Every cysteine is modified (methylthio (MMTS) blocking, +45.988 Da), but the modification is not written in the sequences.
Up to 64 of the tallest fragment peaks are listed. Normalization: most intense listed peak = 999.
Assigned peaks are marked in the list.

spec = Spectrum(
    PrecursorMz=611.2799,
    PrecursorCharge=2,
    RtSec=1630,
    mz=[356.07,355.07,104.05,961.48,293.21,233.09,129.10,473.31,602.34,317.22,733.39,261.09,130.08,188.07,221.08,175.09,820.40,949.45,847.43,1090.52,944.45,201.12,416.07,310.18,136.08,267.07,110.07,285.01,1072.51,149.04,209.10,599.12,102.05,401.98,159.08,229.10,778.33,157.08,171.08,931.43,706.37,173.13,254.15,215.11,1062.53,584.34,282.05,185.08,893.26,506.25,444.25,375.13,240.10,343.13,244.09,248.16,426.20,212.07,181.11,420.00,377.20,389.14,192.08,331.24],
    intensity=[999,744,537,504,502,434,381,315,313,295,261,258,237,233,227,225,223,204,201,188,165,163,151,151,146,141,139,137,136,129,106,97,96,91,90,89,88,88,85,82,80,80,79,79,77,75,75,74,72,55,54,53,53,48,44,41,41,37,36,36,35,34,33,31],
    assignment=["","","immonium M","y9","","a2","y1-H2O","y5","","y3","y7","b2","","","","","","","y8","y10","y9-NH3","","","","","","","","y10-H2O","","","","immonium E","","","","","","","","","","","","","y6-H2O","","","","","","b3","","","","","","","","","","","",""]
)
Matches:
1. MENNMEGVGLK, 90%
Modified residues: none
Molecular formula: C49H84N14O18S2
Bond coverage: 6 of 10
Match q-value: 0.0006
Stretches of unproven order: M5-E6, G7-V8, G9-K11

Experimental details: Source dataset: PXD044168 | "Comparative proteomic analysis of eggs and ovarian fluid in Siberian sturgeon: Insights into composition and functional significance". The specimen is from Acipenser baerii. Digestion of the proteins employed trypsin. These spectra were measured on Orbitrap Exploris 480.